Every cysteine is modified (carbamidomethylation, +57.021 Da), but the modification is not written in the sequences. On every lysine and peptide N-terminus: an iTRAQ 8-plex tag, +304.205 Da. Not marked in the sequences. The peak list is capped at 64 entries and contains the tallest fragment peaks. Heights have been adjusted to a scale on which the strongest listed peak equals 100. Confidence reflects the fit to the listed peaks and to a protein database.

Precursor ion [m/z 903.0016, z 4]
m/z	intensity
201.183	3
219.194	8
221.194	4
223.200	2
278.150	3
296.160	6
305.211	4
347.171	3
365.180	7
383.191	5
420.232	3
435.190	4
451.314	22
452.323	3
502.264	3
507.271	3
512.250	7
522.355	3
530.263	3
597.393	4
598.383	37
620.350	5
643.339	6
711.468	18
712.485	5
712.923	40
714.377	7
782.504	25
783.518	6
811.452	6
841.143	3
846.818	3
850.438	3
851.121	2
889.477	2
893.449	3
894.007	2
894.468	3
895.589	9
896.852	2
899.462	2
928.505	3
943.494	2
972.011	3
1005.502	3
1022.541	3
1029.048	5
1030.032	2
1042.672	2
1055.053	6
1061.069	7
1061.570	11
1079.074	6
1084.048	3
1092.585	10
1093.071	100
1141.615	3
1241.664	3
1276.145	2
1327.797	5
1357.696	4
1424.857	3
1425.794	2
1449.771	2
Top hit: SDLPEM[+15.9949]KPVSFSGGQPPTSFLAIFK
P(correct): 99%
Modifications: oxidation on M6
Molecular formula: C145[13C]21H262N37[15N]3O46S
Calculated mass: 3607.9728 Da
Error: +1.2 ppm
Matched intensity: 70%
Cleavages seen: 15 of 24
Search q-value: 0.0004
Protein: DSBA-like thioredoxin domain-containing protein (PTTT1_LOCUS1151, A0A8J9S1C3)
Residues: 234-258
Species: Phaeodactylum tricornutum
Peak identities:
int(PPT-H2O) 278.15
int(PPT) 296.16
whole tag 305.21
int(PPTS) 383.19
y1 451.31
b2 507.27
int(PPTSF) 530.26
y2 598.38
b3 620.35
int(PPTSFL) 643.34
y3 711.47
y10++ 712.92
y4 782.50
b9++ 811.45
y5 895.59
b11++ 928.51
b12++ 972.01
b14++ 1029.05
y6 1042.67
b15-H2O++ 1084.05
y18++ 1092.59
b15++ 1093.07
b16++ 1141.62
y9 1327.80
b20++ 1357.70
y10 1424.86
b7 1425.79
b22++ 1449.77

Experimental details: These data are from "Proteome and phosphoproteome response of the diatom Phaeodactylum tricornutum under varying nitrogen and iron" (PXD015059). Sampled organism(s): Phaeodactylum tricornutum. Recorded for this sample: material: cells. The protein sample was treated with trypsin for digestion. The instrument was LTQ Orbitrap Velos.